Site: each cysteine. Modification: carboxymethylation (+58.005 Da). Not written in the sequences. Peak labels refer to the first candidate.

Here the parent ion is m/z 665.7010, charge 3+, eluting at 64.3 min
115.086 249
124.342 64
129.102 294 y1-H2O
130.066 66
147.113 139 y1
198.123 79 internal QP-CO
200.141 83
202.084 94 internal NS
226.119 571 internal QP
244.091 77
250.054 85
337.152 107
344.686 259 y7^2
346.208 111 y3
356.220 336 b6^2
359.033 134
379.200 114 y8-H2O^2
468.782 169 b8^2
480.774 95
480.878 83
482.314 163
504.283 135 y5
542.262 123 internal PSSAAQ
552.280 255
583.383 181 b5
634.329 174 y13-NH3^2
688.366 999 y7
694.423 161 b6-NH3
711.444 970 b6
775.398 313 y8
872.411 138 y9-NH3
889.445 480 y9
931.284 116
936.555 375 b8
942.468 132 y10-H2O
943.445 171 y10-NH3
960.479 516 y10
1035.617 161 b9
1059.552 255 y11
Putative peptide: KLLEVQPQVANSPSSAAQK (99%)
Formula: C86H147N25O29
Calculated mass: 1994.0797 Da
Intensity explained: 83%
Backbone bonds with an ion: 10 of 18
From protein: EH domain-binding protein 1 (EHBP1, Q8NDI1)
Species: Homo sapiens
Residues whose order the peaks leave open: K1-V5, P7-Q8, P13-S14, S15-A16, A17-Q18

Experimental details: Material from Homo sapiens was analysed. The sample: material: immortalized podocytes, streptavidin pulldown; treatment: BioID bait Rac1; genotype: nucleotide-free mutant. Enzyme used for proteolysis: trypsin. Measured on Orbitrap Fusion.